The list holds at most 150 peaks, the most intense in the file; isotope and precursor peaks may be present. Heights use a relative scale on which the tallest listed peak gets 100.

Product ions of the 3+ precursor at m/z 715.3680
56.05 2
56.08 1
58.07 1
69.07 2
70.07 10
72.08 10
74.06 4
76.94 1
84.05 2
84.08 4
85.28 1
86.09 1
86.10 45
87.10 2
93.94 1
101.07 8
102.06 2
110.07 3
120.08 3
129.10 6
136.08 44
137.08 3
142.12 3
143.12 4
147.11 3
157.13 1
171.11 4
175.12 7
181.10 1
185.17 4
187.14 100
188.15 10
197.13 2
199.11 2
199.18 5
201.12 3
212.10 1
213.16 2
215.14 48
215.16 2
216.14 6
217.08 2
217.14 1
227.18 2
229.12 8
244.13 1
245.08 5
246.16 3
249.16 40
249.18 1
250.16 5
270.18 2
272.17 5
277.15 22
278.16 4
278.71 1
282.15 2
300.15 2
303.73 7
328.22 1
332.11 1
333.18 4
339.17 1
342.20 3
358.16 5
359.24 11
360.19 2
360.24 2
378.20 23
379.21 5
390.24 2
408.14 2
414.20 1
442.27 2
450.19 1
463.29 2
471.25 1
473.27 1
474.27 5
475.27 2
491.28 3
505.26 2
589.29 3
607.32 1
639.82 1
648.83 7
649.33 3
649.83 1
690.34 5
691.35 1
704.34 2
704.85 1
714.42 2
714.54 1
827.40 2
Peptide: TIYILDEPTTGLHTDDIAR
Assignment confidence: 0.99
Modified residues: none
Chemical formula: C94H150N24O33
Monoisotopic mass: 2143.0797 Da
Precursor mass error: +1.1 ppm
Share of listed intensity explained: 85%
Bond coverage: 11 of 18
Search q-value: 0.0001
Protein: UvrABC system protein A (uvrA, A0ABN9YX64)
Protein's organism: Fructobacillus tropaeoli
Neutral mass: 2143.082 Da
Stretches of unproven order: T1-I2, L5-E7, P8-L12
Fragment ions:
P immonium: 70.07
a1: 74.06
E-H2O immonium: 84.05
L/I immonium: 86.10
L/I immonium isotope: 87.10
E immonium: 102.06
H immonium: 110.07
Y immonium: 136.08
Y immonium isotope: 137.08
internal-GL-CO: 143.12
internal-GL: 171.11
y1: 175.12
internal-PT-H2O: 181.10
a2: 187.14
a2 isotope: 188.15
b2-H2O: 197.13
internal-PT: 199.11
internal-IL-CO: 199.18
internal-LD-CO: 201.12
b2: 215.14
b2 isotope: 216.14
internal-TD: 217.08
internal-IL: 227.18
internal-LD: 229.12
internal-DE: 245.08
y2: 246.16
internal-IY-CO: 249.16
internal-IY-CO isotope: 250.16
internal-IY: 277.15
internal-IY isotope: 278.16
internal-PTT-H2O: 282.15
internal-PTT: 300.15
internal-TDD: 332.11
internal-ILD: 342.20
internal-LDE: 358.16
y3: 359.24
b3-H2O: 360.19
y3 isotope: 360.24
b3: 378.20
b3 isotope: 379.21
internal-IYI: 390.24
a4: 463.29
internal-ILDE: 471.25
b4-H2O: 473.27
y4: 474.27
y4 isotope: 475.27
b4: 491.28
internal-YILD: 505.26
y5: 589.29
internal-PTTGLH: 607.32
y12-H2O^2: 639.82
y12^2: 648.83
y12^2 isotope: 649.33
y12^2 2nd isotope: 649.83
y6: 690.34
y6 isotope: 691.35
y13-H2O^2: 704.34
y13-H2O^2 isotope: 704.85
y7: 827.40

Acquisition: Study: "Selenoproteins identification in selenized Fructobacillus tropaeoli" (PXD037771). In terms of species, the sample is from Fructobacillus tropaeoli. The sample: strain: CRL 2034; material: cell-free extract; medium: MRSf; time: 24 h growth; extract: size-exclusion chromatography selenium peak fraction, trypsin digest. The peptides come from proteins digested with trypsin. Acquisition details: instrument Q Exactive HF, fragmentation HCD.